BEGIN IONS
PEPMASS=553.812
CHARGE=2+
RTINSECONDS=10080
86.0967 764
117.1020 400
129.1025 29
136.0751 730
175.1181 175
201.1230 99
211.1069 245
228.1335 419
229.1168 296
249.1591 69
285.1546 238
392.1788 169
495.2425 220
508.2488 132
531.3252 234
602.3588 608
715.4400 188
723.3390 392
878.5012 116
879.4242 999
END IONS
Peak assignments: 175.1181 y1 +R, 531.3252 y5, 602.3588 y6 +A, 715.4400 y7 +L, 878.5012 y8 +Y, 229.1168 b2 +LD, 392.1788 b3 +Y, 211.1069 b2-H2O, 201.1230 a2, 86.0967 imm(L/I), 136.0751 imm(Y)
Candidate: LDYLAALATR
Confidence in the match: confident
PTMs: none
Calculated mass: 1105.6132 Da
Bonds covered: 5 of 9
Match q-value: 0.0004
Source protein: Transcriptional regulator, Cro/CI family (PP_4100, Q88FJ5)
Residues: 45-54
Species: Pseudomonas putida
Residues the ladder does not order: L1-D2, A6-T9

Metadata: The sample derives from Pseudomonas putida KT2440. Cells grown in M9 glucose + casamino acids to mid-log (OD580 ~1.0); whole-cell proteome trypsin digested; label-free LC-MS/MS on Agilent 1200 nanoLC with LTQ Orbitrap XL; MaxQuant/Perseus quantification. Experimental condition: strain: PaW85 (KT2440 isogenic); material: whole cells; genotype: wild type; medium: M9 glucose + casamino acids; time: mid-log phase. The protease here was trypsin. Recorded on LTQ Orbitrap XL.